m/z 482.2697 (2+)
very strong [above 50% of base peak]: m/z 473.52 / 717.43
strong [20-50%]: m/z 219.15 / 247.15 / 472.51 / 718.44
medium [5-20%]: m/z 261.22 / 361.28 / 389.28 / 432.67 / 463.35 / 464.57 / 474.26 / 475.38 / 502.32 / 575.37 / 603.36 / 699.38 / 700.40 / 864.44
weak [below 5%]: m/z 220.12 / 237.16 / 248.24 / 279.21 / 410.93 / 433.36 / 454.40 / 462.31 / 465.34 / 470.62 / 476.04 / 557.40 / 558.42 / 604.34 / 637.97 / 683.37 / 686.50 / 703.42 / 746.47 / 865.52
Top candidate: VFNTLQGGK
Probability: 99%
Precursor error: +6.5 ppm | Matched intensity: 77% | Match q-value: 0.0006 | Protein match: Galectin-4 (LGALS4, P56470) | Location: 75-83 | Species: Homo sapiens
Fragment matches: 473.52: precursor-H2O^2, 717.43: y7, 718.44: y7+i, 219.15: a2, 247.15: b2, 603.36: y6, 389.28: y4, 502.32: y5, 261.22: y3, 361.28: b3, 864.44: y8, 575.37: b5, 700.40: y7-NH3, 699.38: y7-H2O, 462.31: b4, 604.34: y6+i, 557.40: b5-H2O, 703.42: b6, 865.52: y8+i

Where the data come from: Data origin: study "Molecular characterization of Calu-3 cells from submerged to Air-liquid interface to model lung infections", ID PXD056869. The sample was taken from Homo sapiens. Conditions of this sample: strain: Calu-3; material: lung epithelial cells. Digestion enzyme: trypsin. Fragmentation: CID; instrument: LTQ Orbitrap Velos. MS2 resolution: low (0.5 m/z tolerance).